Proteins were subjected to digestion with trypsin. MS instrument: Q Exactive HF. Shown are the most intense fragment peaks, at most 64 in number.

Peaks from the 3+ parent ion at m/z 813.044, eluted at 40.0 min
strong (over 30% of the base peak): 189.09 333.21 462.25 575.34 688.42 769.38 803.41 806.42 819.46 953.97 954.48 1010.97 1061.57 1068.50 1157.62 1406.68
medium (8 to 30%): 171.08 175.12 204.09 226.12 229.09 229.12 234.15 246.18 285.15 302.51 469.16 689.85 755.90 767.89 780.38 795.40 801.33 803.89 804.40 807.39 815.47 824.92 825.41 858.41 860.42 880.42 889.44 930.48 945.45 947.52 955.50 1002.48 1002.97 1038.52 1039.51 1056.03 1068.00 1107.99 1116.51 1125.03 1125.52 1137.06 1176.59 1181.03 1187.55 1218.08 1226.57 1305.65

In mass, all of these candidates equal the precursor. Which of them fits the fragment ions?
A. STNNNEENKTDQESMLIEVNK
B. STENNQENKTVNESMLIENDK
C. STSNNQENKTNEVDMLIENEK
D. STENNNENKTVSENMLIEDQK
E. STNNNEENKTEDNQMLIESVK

E
Matched b and y ions by option: 10 for A, 2 for B, 2 for C, 7 for D and 19 for E.

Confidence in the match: confident
Marked peaks: 171.08 is b2-H2O, 189.09 is b2, 229.09 is int. NN, 246.18 is y2, 333.21 is y3, 462.25 is y4, 575.34 is y5, 688.42 is y6, 767.89 is y13^2, 801.33 is b14-NH3^2, 819.46 is y7, 824.92 is y14^2, 825.41 is y14^2 M+1, 880.42 is y15-H2O^2, 889.44 is y15^2, 930.48 is y8-NH3, 945.45 is y16-NH3^2, 947.52 is y8, 953.97 is y16^2, 1010.97 is y17^2, 1061.57 is y9, 1068.00 is y18^2, 1068.50 is y18^2 M+1, 1116.51 is y19-NH3^2, 1125.03 is y19^2, 1176.59 is y10, 1305.65 is y11, 1406.68 is y12